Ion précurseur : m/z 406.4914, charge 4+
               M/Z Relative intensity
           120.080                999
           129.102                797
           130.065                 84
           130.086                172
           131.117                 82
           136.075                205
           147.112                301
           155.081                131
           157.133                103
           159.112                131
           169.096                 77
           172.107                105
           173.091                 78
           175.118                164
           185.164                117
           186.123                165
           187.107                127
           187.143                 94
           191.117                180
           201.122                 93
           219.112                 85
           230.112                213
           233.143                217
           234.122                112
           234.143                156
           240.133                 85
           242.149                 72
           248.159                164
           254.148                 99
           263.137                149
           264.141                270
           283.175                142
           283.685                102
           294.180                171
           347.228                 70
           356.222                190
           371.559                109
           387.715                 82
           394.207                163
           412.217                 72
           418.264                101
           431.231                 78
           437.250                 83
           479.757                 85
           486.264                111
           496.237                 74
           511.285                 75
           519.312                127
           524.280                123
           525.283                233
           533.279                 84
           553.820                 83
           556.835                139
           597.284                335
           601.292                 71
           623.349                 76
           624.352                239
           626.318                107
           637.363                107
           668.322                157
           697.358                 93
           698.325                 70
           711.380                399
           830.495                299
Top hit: EKPGVPGKPTITAVTK (confidence 99%)
Modified residues: none | Molecular formula: C73H127N19O22 | Calculated mass: 1621.9403 Da | Matched intensity: 30% | Bonds covered: 8 of 15 | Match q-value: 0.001 | Protein match: Titin (Ttn, A2ASS6) | Residues: 32612-32627 | Protein's organism: Mus musculus
Matched peaks:
129.102 → y1-H2O
130.086 → y1-NH3
147.112 → y1
169.096 → b3-H2O²⁺
201.122 → y4-NH3²⁺
240.133 → b2-H2O
248.159 → y2
254.148 → int. PGV
283.175 → int. KPG
347.228 → y3
371.559 → y11³⁺
394.207 → b4-H2O
412.217 → b4
418.264 → y4
511.285 → b5
519.312 → y5
556.835 → y11²⁺
830.495 → y8

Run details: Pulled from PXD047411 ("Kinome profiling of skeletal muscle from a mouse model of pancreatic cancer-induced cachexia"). Sample species: Mus musculus. Conditions of this sample: strain: C57BL/6J; material: quadriceps muscle; extract: multiplexed kinase inhibitor bead enrichment. Digestion enzyme: trypsin. MS instrument: Q Exactive HF | fragmentation: HCD.